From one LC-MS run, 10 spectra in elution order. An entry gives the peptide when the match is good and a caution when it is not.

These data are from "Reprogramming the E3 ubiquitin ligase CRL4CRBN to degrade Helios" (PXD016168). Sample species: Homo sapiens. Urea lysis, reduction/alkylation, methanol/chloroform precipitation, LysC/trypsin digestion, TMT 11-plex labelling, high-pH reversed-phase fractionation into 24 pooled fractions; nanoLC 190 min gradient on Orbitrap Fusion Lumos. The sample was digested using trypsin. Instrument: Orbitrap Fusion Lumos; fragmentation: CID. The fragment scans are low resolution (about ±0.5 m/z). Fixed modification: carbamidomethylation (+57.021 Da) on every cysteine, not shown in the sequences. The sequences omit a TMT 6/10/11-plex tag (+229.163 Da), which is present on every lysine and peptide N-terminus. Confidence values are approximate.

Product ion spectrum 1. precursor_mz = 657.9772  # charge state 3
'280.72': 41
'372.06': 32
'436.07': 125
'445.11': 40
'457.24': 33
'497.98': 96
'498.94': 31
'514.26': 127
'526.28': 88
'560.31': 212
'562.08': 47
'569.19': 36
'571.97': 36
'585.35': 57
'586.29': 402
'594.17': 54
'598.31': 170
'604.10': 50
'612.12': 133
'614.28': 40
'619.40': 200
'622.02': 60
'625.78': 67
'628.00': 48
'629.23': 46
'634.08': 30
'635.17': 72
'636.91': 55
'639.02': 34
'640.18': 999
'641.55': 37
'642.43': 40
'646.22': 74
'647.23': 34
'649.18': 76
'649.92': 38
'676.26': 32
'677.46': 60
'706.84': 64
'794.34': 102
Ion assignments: 560.31: y3 | 585.35: y8++ | 619.40: b4 | 640.18: b10-H2O++ | 677.46: y10++
Top candidate: SSSQPSSCCSDPSK (55%)

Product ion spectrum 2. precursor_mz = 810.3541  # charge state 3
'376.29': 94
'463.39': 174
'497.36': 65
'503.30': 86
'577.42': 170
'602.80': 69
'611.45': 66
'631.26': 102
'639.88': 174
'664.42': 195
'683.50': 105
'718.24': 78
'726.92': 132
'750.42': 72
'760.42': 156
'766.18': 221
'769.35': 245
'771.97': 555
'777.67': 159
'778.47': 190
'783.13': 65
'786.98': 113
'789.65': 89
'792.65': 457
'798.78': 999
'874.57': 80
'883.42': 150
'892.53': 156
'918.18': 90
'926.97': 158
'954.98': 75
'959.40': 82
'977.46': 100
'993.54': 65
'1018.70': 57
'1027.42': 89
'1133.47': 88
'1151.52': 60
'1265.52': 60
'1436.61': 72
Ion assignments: 376.29: y1 | 463.39: y2 | 497.36: y7++ | 577.42: y3 | 611.45: y10++ | 639.88: y11++ | 664.42: y4 | 683.50: y12++ | 726.92: y13++ | 760.42: y5-H2O or b14-H2O++ | 769.35: b14++ | 778.47: y5 | 883.42: b16++ | 892.53: y6 | 918.18: b17-H2O++ | 926.97: b17++ | 959.40: b7-H2O | 977.46: b7 | 993.54: y7 | 1018.70: b19-H2O++ | 1027.42: b19++ | 1133.47: b9-H2O | 1151.52: b9 | 1265.52: b11 | 1436.61: b13
Top candidate: MSGGS[Phospho]TM[Oxidation]SSGGGNTNNSNSK (85%) / M[Oxidation]S[Phospho]GGSTMSSGGGNTNNSNSK (5%)
The doubt is over which residue is modified.
Calculated monoisotopic mass: 2428.0402 Da

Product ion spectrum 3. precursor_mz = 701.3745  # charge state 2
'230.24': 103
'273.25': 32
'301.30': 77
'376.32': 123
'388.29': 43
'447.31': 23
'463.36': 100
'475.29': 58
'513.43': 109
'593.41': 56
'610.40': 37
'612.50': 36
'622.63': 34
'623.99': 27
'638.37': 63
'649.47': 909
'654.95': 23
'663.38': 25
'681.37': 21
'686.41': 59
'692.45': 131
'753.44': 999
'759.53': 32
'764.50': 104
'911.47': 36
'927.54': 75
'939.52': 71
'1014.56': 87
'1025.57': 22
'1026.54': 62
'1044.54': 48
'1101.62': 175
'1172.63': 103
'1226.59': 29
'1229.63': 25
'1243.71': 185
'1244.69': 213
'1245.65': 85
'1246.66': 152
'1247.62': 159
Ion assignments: 273.25: a1 | 301.30: b1 | 376.32: y1 | 388.29: b2 | 447.31: a3 | 463.36: y2 | 475.29: b3 | 610.40: a4 | 638.37: b4 | 649.47: y3 | 692.45: p-H2O++ | 753.44: b5 | 764.50: y4 | 911.47: a6 | 927.54: y5 | 939.52: b6 | 1014.56: y6 | 1026.54: b7 | 1101.62: y7
Top candidate: ASSYDWSK (99%)
Calculated monoisotopic mass: 1400.7342 Da
Peptide ends: one end was not made by the enzyme

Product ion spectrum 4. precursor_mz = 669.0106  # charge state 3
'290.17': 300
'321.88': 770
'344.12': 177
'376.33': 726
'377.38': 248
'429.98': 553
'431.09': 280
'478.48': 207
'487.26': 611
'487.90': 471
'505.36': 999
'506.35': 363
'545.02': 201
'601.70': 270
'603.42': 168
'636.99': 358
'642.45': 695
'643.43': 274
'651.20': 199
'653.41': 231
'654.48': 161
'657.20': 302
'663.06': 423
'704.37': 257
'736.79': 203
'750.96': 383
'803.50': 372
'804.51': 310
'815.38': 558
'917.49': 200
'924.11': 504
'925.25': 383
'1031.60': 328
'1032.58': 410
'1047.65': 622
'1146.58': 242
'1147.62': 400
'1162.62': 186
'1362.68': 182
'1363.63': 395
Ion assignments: 321.88: y3++ | 344.12: b1 | 376.33: y1 | 377.38: y1 isotope | 429.98: y5++ | 478.48: y6-H2O++ | 487.26: y6++ | 505.36: y2 | 506.35: y2 isotope | 545.02: y7++ | 601.70: y8++ | 603.42: b3 | 642.45: y3 | 643.43: y3 isotope | 651.20: y9++ | 663.06: p-H2O+++ | 704.37: b4 | 803.50: b5 | 1031.60: b7 | 1146.58: b8 | 1362.68: b10
Top candidate: NVCTVLDDSEHEK selected as M+1 (99%)
Calculated monoisotopic mass: 2003.0036 Da

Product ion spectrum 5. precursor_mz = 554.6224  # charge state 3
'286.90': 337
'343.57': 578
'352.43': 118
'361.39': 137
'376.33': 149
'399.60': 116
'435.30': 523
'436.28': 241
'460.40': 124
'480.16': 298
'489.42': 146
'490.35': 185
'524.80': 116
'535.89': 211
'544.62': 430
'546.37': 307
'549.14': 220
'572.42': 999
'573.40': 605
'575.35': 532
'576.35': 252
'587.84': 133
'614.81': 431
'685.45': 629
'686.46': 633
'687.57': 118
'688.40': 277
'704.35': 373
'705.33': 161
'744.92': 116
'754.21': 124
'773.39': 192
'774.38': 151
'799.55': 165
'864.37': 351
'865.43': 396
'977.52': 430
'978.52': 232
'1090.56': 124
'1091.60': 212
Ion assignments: 286.90: y4++ | 343.57: y5++ | 399.60: y6++ | 435.30: y3 | 460.40: b2 | 480.16: y7++ or b6-H2O++ | 489.42: b6++ | 544.62: y8++ | 572.42: y4 | 575.35: b3 | 576.35: b3 isotope | 685.45: y5 | 704.35: b4 | 705.33: b4 isotope | 864.37: b5 | 977.52: b6 | 978.52: b6 isotope | 1090.56: b7
Top candidate: TQ[Deamidated]DECILHFLR (95%)
Calculated monoisotopic mass: 1660.8446 Da

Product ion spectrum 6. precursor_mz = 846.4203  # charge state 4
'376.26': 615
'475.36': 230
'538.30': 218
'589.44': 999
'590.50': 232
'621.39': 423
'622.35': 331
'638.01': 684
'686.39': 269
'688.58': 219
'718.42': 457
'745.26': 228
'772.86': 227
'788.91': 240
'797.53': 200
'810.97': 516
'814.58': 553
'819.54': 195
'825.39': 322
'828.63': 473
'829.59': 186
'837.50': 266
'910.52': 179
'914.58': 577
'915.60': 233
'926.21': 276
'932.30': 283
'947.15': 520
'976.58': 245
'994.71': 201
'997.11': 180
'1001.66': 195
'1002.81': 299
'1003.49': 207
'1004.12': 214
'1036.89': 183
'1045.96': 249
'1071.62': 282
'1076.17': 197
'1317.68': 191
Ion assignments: 376.26: y1 | 475.36: y2 | 589.44: y3 | 590.50: y3 isotope | 638.01: y9++ | 688.58: y4 | 718.42: b4 | 772.86: b13-H2O++ | 788.91: y12++ | 797.53: b5-H2O | 910.52: y14++ | 914.58: b6 | 915.60: b6 isotope | 947.15: b16++ | 994.71: y15-H2O++ | 1001.66: b7 | 1003.49: y15++
Top candidate: TEEEPVSGSSGSWDQSSQPVFENVNVK selected as M+1 (90%)
Calculated monoisotopic mass: 3380.6414 Da

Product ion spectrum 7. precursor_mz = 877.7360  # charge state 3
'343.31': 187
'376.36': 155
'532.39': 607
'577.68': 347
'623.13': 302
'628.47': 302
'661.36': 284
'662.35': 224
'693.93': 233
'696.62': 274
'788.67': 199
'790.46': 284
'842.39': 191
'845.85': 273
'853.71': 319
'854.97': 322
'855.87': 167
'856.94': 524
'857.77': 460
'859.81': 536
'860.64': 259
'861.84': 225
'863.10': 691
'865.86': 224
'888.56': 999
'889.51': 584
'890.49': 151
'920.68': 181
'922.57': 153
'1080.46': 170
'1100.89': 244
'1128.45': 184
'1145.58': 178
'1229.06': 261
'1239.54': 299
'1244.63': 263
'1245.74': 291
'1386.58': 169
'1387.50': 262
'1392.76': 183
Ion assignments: 343.31: b1 | 532.39: y4 | 623.13: b9++ | 628.47: b4 | 661.36: y5 | 693.93: y10++ | 696.62: b10++ | 790.46: y6 | 888.56: b6 | 889.51: b6 isotope | 1100.89: b16++ | 1145.58: b8 | 1239.54: y9 | 1244.63: b9 | 1386.58: y10
Top candidate: LPTSPYPCVFCCEEETQQR selected as M+1 (99%)
Calculated monoisotopic mass: 2629.1814 Da

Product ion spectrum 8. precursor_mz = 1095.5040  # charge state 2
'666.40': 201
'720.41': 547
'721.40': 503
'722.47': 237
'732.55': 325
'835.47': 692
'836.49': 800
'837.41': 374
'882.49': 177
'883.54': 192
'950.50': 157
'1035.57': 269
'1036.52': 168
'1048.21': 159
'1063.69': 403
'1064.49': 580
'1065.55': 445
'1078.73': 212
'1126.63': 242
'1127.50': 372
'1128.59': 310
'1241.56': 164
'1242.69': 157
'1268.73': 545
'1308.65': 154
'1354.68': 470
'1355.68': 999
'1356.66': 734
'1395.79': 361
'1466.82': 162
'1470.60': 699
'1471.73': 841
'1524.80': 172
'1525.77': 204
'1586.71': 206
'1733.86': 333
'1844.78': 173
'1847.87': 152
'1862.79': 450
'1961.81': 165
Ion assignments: 666.40: y5 | 720.41: b4 | 835.47: b5 | 882.49: y7 | 1064.49: b7 | 1065.55: b7 isotope | 1126.63: y9 | 1241.56: y10 | 1242.69: y10 isotope | 1308.65: b9 | 1355.68: y11 | 1356.66: y11 isotope | 1395.79: b10 | 1470.60: y12 | 1524.80: b11 | 1525.77: b11 isotope | 1844.78: y15-NH3
Top candidate: VEFDDNN[Deamidated]PFSESFQER (45%) / VEFDDN[Deamidated]NPFSESFQER (35%)

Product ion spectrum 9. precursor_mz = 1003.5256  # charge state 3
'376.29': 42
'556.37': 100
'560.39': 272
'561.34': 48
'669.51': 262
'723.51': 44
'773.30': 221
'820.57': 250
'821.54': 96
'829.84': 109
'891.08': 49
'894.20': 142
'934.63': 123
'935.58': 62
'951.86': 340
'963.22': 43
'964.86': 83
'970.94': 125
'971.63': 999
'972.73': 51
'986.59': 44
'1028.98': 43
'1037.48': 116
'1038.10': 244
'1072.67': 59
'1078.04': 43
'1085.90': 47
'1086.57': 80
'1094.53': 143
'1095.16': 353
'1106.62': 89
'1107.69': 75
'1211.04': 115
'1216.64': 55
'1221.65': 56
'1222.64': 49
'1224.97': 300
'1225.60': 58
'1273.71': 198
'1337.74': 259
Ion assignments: 376.29: y1 | 560.39: y3 | 561.34: y3 isotope | 723.51: y4 | 773.30: b11++ | 820.57: y5 | 821.54: y5 isotope | 829.84: b12++ | 894.20: b13++ | 934.63: y6 | 935.58: y6 isotope | 951.86: b14++ | 970.94: b15-H2O++ | 1037.48: b16++ | 1094.53: b17++ | 1106.62: y8 | 1107.69: y8 isotope | 1221.65: y9 | 1222.64: y9 isotope | 1224.97: b19++
Top candidate: RPVAVYNLCLELEDGDNPYPSK selected as M+1 (65%) / RPVAVYN[Deamidated]LCLELEDGDNPYPSK (20%)
Deamidation and a 13C precursor both add about 1 Da.

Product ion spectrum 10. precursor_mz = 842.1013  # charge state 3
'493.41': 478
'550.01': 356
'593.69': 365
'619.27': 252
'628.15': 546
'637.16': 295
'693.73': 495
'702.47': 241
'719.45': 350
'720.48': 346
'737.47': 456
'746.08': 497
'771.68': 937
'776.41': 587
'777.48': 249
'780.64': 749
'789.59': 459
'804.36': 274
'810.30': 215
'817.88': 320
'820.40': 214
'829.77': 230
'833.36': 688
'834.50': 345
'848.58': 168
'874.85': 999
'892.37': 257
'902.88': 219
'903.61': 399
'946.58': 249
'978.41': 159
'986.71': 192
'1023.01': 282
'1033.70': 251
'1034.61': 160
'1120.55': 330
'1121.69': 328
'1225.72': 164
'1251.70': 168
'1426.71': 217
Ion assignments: 493.41: b6++ | 550.01: b7++ | 593.69: b8++ | 637.16: b9++ | 702.47: b10++ or y7-NH3 | 719.45: y7 | 746.08: b11++ | 776.41: y8 | 777.48: y8 isotope | 789.59: b12++ | 820.40: a5 | 833.36: y9 | 834.50: y9 isotope | 848.58: b5 | 874.85: b14++ | 902.88: b15++ or y18-H2O++ | 946.58: y10 | 978.41: b17-H2O++ or b17-NH3++ | 1023.01: b18++ | 1033.70: y11 | 1034.61: y11 isotope | 1120.55: y12 | 1251.70: y13
Top candidate: TLEQFHLSSMSSLGGPAAFSAR selected as M+1 (99%)
Calculated monoisotopic mass: 2522.2790 Da